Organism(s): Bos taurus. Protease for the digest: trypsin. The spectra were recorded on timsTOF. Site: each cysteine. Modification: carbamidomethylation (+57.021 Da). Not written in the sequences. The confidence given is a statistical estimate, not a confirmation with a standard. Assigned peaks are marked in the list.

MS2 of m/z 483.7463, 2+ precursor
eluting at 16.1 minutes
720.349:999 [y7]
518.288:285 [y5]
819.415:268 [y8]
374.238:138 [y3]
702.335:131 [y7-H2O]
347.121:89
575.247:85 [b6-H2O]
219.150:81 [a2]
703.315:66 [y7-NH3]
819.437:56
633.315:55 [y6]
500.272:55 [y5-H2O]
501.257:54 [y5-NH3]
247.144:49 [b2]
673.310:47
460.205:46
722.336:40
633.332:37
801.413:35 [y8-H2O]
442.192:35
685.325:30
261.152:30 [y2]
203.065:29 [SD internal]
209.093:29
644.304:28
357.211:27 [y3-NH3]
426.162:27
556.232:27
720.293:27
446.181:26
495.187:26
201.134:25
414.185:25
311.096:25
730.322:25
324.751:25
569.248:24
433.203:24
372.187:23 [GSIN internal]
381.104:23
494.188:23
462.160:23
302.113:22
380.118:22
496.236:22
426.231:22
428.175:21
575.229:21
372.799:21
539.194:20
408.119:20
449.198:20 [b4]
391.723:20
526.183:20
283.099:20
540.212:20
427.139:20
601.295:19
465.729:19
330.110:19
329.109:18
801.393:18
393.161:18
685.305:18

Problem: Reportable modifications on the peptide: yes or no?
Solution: No, nothing to report.

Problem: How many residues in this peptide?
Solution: 9 residues long.

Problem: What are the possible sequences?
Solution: FVSDGSINK, probability 98%

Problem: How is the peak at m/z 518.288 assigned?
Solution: m/z: 518.288 | Ion: y5 | Description: the last 5 residues (GSINK), charge 1+

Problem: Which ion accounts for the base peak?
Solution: The peak at m/z 720.349 is y7: the last 7 residues (SDGSINK), charge 1+.